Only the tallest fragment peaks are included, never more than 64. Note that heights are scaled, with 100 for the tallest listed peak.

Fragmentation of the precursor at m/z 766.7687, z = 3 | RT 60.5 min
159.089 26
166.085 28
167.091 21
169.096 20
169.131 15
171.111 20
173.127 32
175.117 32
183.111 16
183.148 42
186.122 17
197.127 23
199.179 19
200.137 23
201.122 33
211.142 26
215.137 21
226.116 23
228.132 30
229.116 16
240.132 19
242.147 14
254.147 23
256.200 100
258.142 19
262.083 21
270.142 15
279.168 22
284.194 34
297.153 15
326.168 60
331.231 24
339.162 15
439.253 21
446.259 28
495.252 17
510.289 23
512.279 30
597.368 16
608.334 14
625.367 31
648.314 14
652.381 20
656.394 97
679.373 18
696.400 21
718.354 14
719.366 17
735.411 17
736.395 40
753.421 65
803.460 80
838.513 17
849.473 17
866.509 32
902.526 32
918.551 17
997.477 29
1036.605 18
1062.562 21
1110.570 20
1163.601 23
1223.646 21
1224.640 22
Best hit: (+57.02)-LINGGIAGLIGVTC(+57.02)VFPIDLAK, 85%
PTMs: carbamidomethylation on the N-terminus and carbamidomethylation on C14; Calculated monoisotopic mass: 2297.2817 Da; Bonds covered: 15 of 21; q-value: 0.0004; Neutral mass: 2297.284 Da
Identified fragments:
ion	m/z
y3	331.231
y4	446.259
y6	656.394
y7	803.460
y8	902.526
y9	1062.562
y10	1163.601
b1	171.111
b2	284.194
b5	512.279
b6	625.367
b7	696.400
b8	753.421
b9	866.509
b11	1036.605
y2-H2O	200.137
y2-NH3	201.122
b5-NH3	495.252
b6-NH3	608.334
b7-NH3	679.373
b8-H2O	735.411
b8-NH3	736.395
b9-NH3	849.473
a2	256.200
a6	597.368
a9	838.513
PI-CO internal	183.148
PI internal	211.142
IN internal	228.132
ID internal	229.116
GVT-H2O internal	240.132
GIA internal	242.147
GVT internal	258.142
TC(+57.02) internal	262.083
PID internal	326.168
PIDL internal	439.253
PIDLA internal	510.289

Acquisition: Sample conditions: genotype: wild type. Digestion protease: trypsin. Fragmentation was done with HCD.